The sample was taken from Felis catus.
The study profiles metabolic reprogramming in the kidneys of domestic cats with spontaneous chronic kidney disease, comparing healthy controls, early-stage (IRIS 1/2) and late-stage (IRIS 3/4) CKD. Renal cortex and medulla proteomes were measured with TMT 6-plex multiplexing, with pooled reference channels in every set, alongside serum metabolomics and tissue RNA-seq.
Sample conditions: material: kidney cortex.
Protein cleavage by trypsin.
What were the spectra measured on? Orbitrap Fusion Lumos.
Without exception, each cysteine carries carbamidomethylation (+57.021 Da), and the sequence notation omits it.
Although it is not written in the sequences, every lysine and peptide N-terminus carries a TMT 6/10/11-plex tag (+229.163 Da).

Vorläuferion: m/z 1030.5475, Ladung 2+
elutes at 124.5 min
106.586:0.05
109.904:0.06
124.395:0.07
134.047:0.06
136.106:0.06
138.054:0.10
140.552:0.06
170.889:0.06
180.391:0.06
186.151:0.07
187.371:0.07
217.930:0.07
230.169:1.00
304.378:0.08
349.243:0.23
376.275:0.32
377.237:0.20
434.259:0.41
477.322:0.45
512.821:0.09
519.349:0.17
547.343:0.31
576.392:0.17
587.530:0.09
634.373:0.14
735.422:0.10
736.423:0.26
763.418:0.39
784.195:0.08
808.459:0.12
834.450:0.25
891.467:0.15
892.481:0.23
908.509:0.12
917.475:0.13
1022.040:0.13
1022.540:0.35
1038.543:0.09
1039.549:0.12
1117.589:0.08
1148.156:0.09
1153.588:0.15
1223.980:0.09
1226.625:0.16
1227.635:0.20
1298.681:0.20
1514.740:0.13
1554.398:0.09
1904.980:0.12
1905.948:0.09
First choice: FGLSEAGFNTACVTK
Reliability: 0.99
PTMs: only the fixed ones | Error: -0.5 ppm | Explained intensity: 67% | Bond coverage: 13 of 14 | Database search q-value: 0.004 | Protein's organism: Felis catus | Neutral mass: 2059.080 Da | Cleavage: one end was not made by the enzyme | Residues whose order the peaks leave open: T10-A11
Peak identities: tag ion at 230.169, a1 at 349.243, y1 at 376.275, b1 at 377.237, b2 at 434.259, y2 at 477.322, a3 at 519.349, b3 at 547.343, y3 at 576.392, b4 at 634.373, a5 at 735.422, y4 at 736.423, b5 at 763.418, b6 at 834.450, b7 at 891.467, y6 at 908.509, p-17^2 at 1022.040, y7 at 1022.540, b8 at 1038.543, y9 at 1226.625, y9 13C at 1227.635